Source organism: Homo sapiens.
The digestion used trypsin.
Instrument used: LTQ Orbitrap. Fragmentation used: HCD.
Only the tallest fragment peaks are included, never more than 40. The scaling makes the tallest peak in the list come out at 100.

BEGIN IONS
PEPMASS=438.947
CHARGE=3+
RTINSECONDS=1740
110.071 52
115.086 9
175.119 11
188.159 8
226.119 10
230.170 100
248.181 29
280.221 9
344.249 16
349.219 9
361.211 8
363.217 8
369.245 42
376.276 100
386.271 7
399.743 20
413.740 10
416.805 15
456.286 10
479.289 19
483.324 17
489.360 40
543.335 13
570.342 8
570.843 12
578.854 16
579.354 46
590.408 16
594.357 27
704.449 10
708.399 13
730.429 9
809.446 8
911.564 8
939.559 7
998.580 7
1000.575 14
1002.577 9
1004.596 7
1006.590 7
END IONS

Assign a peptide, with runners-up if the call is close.
  (tmt)-RPQNTLK(tmt): secure

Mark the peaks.
- 376.276: y1+
- 489.360: y2+
- 590.408: y3+
- 704.449: y4+
- 386.271: b1+
- 483.324: b2+
- 363.217: b4++
- 413.740: b5++
- 939.559: b6+
- 594.357: b3-NH3+
- 708.399: b4-NH3+
- 809.446: b5-NH3+
- 911.564: a6+
- 230.170: cleaved tag

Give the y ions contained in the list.
y1, y2, y3 and y4.

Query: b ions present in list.
b1, b2, b4, b5 and b6.

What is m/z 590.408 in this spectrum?
The m/z 590.408 peak is y3+, meaning the last 3 residues (TLK), charge 1+.

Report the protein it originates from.
Diacylglycerol kinase zeta (DGKZ, Q13574), residues 250 to 256.